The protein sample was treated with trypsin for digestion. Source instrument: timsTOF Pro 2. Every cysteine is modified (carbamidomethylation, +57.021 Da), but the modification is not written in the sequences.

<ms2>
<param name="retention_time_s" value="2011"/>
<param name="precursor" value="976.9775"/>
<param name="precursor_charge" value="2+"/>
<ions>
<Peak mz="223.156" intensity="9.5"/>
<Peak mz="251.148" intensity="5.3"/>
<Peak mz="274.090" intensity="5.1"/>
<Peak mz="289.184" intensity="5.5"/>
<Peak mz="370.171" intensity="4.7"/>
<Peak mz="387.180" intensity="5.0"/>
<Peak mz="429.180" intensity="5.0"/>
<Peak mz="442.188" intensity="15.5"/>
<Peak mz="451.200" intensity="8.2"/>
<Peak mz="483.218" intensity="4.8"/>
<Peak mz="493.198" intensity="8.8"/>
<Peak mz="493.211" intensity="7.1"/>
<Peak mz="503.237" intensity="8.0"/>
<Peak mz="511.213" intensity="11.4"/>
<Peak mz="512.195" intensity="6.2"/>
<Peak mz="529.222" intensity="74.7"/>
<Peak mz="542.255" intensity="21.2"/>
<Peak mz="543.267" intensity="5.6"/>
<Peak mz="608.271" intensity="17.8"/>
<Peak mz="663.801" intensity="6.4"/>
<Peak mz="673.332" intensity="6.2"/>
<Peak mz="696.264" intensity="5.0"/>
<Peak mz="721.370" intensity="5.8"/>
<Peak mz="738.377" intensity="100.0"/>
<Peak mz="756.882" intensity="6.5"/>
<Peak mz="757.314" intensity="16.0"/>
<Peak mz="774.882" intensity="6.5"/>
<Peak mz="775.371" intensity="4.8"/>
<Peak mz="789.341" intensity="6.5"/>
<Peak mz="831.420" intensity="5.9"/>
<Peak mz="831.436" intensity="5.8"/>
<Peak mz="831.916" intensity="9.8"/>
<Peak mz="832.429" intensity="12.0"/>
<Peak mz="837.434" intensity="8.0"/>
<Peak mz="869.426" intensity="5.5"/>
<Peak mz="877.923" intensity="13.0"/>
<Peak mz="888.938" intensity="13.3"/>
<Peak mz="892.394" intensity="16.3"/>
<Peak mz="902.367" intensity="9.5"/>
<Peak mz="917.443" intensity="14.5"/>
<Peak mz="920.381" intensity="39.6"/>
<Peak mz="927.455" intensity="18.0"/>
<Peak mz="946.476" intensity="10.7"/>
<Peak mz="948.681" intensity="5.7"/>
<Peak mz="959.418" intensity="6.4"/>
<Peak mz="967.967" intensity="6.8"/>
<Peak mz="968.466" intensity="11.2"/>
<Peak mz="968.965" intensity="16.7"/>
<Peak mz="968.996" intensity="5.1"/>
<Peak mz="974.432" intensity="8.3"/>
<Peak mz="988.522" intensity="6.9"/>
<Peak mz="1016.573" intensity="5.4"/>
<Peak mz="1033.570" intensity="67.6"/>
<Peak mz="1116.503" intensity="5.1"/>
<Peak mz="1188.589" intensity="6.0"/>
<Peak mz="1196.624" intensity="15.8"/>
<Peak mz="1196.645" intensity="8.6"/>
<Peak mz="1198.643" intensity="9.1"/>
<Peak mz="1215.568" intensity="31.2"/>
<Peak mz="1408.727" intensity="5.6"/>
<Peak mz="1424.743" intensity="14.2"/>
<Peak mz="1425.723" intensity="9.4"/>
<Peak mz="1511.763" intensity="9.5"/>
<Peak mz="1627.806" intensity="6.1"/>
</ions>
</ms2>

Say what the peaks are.
y5 at 542.255, y7 +PV at 738.377, y8 +V at 837.434, y10 +PV at 1033.570, y11 +Y at 1196.624, y13 +PM at 1424.743, y14 +S at 1511.763, y16 2+ +QD at 877.923, b4 at 442.188, b5 +S at 529.222, b7 +PM at 757.314, b8 +Y at 920.381, b10 +PV at 1116.503, b11 +V at 1215.568, b14 2+ +PVH at 774.882, b15 2+ +L at 831.420, b16 2+ +D at 888.938, b17 2+ +G at 917.443, y4-H2O at 387.180, y16-NH3 2+ at 869.426, b5-H2O at 511.213, b5-NH3 at 512.195, b6-H2O at 608.271, b8-H2O at 902.367, precursor-H2O 2+ at 967.967, precursor-NH3 2+ at 968.466, internal HL-CO at 223.156, internal HL at 251.148, b15 2+ isotope at 831.916, precursor-NH3 2+ isotope at 968.965

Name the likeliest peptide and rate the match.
{"TPQDSPMYPVVPVHLDGT": 0.98}